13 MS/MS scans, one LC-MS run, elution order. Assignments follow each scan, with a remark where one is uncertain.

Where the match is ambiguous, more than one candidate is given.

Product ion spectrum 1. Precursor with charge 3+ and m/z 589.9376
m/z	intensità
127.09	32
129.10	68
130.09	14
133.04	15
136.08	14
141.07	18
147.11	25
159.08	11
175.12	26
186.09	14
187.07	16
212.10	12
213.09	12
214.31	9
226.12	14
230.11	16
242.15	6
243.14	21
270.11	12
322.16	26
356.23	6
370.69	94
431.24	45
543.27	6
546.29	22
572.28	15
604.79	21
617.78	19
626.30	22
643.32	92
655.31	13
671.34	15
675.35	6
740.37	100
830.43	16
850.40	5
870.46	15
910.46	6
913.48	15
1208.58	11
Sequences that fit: unassigned

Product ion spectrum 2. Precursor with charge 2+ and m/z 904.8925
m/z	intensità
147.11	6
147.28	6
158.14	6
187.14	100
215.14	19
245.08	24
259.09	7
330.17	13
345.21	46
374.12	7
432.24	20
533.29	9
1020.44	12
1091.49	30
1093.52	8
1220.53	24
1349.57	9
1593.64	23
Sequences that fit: {"TLDEEEADNEETSPTK selected as M+1": "99%"}
PTMs: none | Chemical formula: C72H114N18O36 | Protein's organism: Dreissena polymorpha
Fragment assignments: 147.11 [y1] | 187.14 [a2] | 215.14 [b2] | 245.08 [DE internal] | 259.09 [EE internal] | 330.17 [b3] | 345.21 [y3] | 374.12 [DEE internal] | 432.24 [y4] | 533.29 [y5] | 1020.44 [y9] | 1091.49 [y10] | 1220.53 [y11] | 1349.57 [y12] | 1593.64 [y14]

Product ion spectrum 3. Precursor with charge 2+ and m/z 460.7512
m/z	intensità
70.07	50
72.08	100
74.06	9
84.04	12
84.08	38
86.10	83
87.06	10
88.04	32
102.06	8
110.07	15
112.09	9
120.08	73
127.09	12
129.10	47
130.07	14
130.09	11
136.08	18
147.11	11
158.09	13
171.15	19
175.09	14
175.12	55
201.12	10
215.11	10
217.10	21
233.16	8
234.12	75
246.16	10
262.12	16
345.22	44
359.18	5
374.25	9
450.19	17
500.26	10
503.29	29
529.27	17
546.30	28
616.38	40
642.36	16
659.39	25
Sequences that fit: {"NFIEK[Carbamyl]AR": "35%", "[Carbamyl]-NFIEKAR": "5%"}
Fragment assignments, taking the likeliest candidate: 84.04 [imm(E-H2O)] | 86.10 [imm(L/I)] | 87.06 [a1] | 102.06 [imm(E)] | 112.09 [imm(R-NH3)] | 120.08 [imm(F)] | 158.09 [y1-NH3] | 175.12 [y1] | 234.12 [a2] | 246.16 [y2] | 262.12 [b2] | 529.27 [y4-NH3] | 546.30 [y4] | 642.36 [y5-NH3] | 659.39 [y5]

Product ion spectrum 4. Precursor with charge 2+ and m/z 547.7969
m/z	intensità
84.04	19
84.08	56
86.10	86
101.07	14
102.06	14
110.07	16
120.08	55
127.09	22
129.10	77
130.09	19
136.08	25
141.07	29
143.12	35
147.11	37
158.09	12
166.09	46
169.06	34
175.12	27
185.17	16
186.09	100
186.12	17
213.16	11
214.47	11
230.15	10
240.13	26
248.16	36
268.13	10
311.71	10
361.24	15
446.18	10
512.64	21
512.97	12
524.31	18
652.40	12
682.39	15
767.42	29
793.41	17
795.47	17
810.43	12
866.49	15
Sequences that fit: {"ANVDK[Carbamyl]YITK": "75%"}
Fragment assignments: 84.08 [imm(K-NH3)] | 86.10 [imm(L/I)] | 129.10 [y1-H2O] | 130.09 [y1-NH3] | 136.08 [imm(Y)] | 147.11 [y1] | 158.09 [a2] | 169.06 [b2-NH3] | 186.09 [b2] | 230.15 [y2-H2O] | 248.16 [y2] | 268.13 [b3-NH3] | 361.24 [y3] | 524.31 [y4] | 793.41 [y6-NH3] | 810.43 [y6]

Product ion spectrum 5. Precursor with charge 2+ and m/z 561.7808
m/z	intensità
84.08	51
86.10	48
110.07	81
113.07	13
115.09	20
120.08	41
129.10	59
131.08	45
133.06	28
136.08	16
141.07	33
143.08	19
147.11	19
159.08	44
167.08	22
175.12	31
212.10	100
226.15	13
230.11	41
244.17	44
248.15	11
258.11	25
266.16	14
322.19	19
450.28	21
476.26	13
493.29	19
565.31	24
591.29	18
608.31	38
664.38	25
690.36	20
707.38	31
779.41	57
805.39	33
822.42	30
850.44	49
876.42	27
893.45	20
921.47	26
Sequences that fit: {"ASAADVDK[Carbamyl]FR": "90%"}
PTMs: carbamylation on K8 | Chemical formula: C47H75N15O17 | Protein's organism: Dreissena polymorpha
Fragment assignments: 115.09 [AA-CO internal] | 120.08 [imm(F)] | 131.08 [a2] | 141.07 [b2-H2O] | 143.08 [AA internal] | 159.08 [b2] | 175.12 [y1] | 212.10 [b3-H2O] | 230.11 [b3] | 258.11 [AAD internal] | 322.19 [y2] | 476.26 [y3-NH3] | 493.29 [y3] | 591.29 [y4-NH3] | 608.31 [y4] | 690.36 [y5-NH3] | 707.38 [y5] | 805.39 [y6-NH3] | 822.42 [y6] | 876.42 [y7-NH3] | 893.45 [y7]

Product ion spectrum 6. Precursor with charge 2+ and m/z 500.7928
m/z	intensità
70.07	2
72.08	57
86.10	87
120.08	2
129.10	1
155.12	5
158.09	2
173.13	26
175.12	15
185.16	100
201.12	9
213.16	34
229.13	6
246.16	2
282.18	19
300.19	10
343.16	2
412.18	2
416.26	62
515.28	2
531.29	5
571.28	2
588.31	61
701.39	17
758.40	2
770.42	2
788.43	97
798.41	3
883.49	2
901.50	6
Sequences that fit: {"VLSLD[Methyl]GGGIR": "85%"}
PTMs: methylation on D5 | Chemical formula: C43H77N13O14
Fragment assignments: 72.08 [imm(V)] | 86.10 [imm(L/I)] | 158.09 [y1-NH3] | 173.13 [LS-CO internal] | 175.12 [y1] | 185.16 [a2] | 201.12 [LS internal] | 213.16 [b2] | 282.18 [b3-H2O] | 300.19 [b3] | 571.28 [y6-NH3] | 588.31 [y6] | 701.39 [y7] | 770.42 [y8-H2O] | 788.43 [y8] | 883.49 [y9-H2O] | 901.50 [y9]

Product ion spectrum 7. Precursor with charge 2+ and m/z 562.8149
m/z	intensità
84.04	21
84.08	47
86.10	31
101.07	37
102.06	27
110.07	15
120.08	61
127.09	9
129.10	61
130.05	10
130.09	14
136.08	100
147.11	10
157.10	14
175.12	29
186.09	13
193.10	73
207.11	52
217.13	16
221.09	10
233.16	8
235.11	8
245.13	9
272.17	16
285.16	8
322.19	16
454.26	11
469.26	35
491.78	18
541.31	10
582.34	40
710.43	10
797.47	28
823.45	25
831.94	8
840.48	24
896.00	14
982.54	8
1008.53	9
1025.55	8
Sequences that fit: {"VGQSK[Carbamyl]IFFR": "75%"}
Fragment assignments: 84.04 [imm(Q-NH3)] | 86.10 [imm(L/I)] | 101.07 [imm(Q)] | 120.08 [imm(F)] | 129.10 [a2] | 157.10 [b2] | 175.12 [y1] | 285.16 [b3] | 322.19 [y2] | 469.26 [y3] | 582.34 [y4] | 823.45 [y6-NH3] | 840.48 [y6] | 1008.53 [y8-NH3] | 1025.55 [y8]

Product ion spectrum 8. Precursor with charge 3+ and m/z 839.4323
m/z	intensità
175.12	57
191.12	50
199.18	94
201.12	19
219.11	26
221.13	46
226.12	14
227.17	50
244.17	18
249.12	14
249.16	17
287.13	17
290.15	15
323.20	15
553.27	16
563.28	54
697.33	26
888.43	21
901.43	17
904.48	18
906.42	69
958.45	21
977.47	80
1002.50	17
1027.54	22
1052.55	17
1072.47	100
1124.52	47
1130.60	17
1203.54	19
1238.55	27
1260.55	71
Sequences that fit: {"IIASKDHASIQINFAEVDETTGR selected as M+1": "90%"}
PTMs: none | Chemical formula: C108H175N31O38 | Protein's organism: Dreissena polymorpha
Fragment assignments: 175.12 [y1] | 191.12 [FA-CO internal] | 199.18 [a2] | 201.12 [SI internal] | 219.11 [FA internal] | 227.17 [b2] | 563.28 [y5] | 906.42 [y8] | 977.47 [y9] | 1124.52 [y10] | 1238.55 [y11]

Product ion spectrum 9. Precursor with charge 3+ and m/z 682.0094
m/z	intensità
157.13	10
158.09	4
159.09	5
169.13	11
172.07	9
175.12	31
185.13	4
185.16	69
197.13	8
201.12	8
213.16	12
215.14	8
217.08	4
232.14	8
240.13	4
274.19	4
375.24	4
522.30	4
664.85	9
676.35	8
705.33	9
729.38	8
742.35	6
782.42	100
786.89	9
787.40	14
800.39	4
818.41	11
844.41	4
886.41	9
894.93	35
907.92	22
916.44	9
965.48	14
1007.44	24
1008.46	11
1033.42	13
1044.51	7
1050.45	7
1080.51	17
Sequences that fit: not identified

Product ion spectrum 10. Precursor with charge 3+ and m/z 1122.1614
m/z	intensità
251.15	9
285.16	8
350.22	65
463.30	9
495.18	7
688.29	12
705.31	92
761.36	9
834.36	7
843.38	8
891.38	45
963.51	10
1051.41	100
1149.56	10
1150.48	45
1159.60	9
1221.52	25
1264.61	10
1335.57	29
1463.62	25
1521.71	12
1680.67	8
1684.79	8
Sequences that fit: {"VLHITDFHWDQEYSEGANAVC[Carbamidomethyl]GEPLC[Carbamidomethyl]C[Carbamidomethyl]R selected as M+1": "99%"}
PTMs: carbamidomethylation on C21, carbamidomethylation on C26 and carbamidomethylation on C27 | Chemical formula: C144H211N41O47S3 | Protein's organism: Dreissena polymorpha
Fragment assignments: 251.15 [LH internal] | 285.16 [NAV internal] | 350.22 [b3] | 463.30 [b4] | 495.18 [y3] | 688.29 [y5-NH3] | 705.31 [y5] | 761.36 [b12++] | 834.36 [y6] | 891.38 [y7] | 963.51 [b8] | 1051.41 [y8] | 1150.48 [y9] | 1221.52 [y10] | 1264.61 [b10] | 1335.57 [y11] | 1463.62 [y13] | 1521.71 [b12] | 1684.79 [b13]

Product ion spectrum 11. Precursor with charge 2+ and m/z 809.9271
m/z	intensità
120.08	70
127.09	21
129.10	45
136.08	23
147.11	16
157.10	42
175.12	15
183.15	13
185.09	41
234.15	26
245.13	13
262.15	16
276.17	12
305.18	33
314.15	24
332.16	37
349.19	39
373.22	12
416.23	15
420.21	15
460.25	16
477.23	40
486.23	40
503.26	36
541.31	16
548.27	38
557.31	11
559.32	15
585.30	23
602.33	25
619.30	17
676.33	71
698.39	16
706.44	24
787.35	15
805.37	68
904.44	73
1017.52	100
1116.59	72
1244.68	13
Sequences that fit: {"SPFK[Carbamyl]VLVEGAAGDASK": "90%"}
PTMs: carbamylation on K4 | Chemical formula: C71H115N19O24 | Protein's organism: Dreissena polymorpha
Fragment assignments: 120.08 [imm(F)] | 129.10 [y1-H2O] | 147.11 [y1] | 157.10 [a2] | 185.09 [b2] | 234.15 [y2] | 245.13 [PF internal] | 305.18 [y3] | 314.15 [b3-H2O] | 332.16 [b3] | 416.23 [PFK[Carbamyl] internal] | 420.21 [y4] | 477.23 [y5] | 486.23 [b4-NH3] | 503.26 [b4] | 548.27 [y6] | 585.30 [b5-NH3] | 602.33 [b5] | 619.30 [y7] | 676.33 [y8] | 698.39 [b6-NH3] | 787.35 [y9-H2O] | 805.37 [y9] | 904.44 [y10] | 1017.52 [y11] | 1116.59 [y12]

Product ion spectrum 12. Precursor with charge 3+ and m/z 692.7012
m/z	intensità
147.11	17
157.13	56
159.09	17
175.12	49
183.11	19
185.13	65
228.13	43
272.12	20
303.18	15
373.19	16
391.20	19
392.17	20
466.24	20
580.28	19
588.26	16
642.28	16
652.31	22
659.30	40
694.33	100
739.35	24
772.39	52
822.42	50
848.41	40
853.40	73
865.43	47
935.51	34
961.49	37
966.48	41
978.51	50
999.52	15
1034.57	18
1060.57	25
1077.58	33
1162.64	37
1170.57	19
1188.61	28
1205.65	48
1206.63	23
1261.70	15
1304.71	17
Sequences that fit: {"LAADSSNIVQVIK[Carbamyl]NNYQR": "90%"}
PTMs: carbamylation on K13 | Chemical formula: C88H146N28O30 | Protein's organism: Dreissena polymorpha
Fragment assignments: 157.13 [a2] | 175.12 [y1] | 185.13 [b2] | 228.13 [NI internal] | 303.18 [y2] | 466.24 [y3] | 580.28 [y4] | 642.28 [b7-NH3] | 659.30 [b7] | 694.33 [y5] | 772.39 [b8] | 848.41 [y6-NH3] | 865.43 [y6] | 961.49 [y7-NH3] | 978.51 [y7] | 999.52 [b10] | 1060.57 [y8-NH3] | 1077.58 [y8] | 1188.61 [y9-NH3] | 1205.65 [y9] | 1304.71 [y10]

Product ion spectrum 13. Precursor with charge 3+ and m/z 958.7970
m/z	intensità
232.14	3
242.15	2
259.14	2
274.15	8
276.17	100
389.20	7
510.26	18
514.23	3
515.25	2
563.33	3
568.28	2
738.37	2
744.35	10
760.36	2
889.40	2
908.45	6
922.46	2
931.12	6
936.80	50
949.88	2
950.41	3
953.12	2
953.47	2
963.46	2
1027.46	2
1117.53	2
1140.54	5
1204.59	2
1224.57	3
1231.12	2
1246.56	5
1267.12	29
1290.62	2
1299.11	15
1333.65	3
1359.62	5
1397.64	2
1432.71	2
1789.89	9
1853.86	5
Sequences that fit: {"QLREMQN[Deamidated]QLQEVLEDLETERDTR": "40%", "QLREMQ[Deamidated]NQLQEVLEDLETERDTR": "20%", "QLREMQNQ[Deamidated]LQEVLEDLETERDTR": "15%", "QLREMQNQLQ[Deamidated]EVLEDLETERDTR": "5%"}
Fragment assignments, taking the likeliest candidate: 242.15 [b2] | 259.14 [y2-NH3] | 274.15 [y4++] | 276.17 [y2] | 389.20 [y6++] | 510.26 [y8++] | 515.25 [b8++] | 738.37 [y12++] | 760.36 [y6-NH3] | 889.40 [y7-NH3] | 953.12 [prec-NH3+++] | 1246.56 [y10-NH3]

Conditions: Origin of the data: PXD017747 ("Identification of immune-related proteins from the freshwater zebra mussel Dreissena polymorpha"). The sample material stems from Dreissena polymorpha. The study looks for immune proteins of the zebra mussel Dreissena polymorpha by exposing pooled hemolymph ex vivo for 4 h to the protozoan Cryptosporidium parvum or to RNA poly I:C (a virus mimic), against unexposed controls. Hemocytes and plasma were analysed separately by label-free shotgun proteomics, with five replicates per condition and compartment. Digestion protease: trypsin. Run on Q Exactive HF.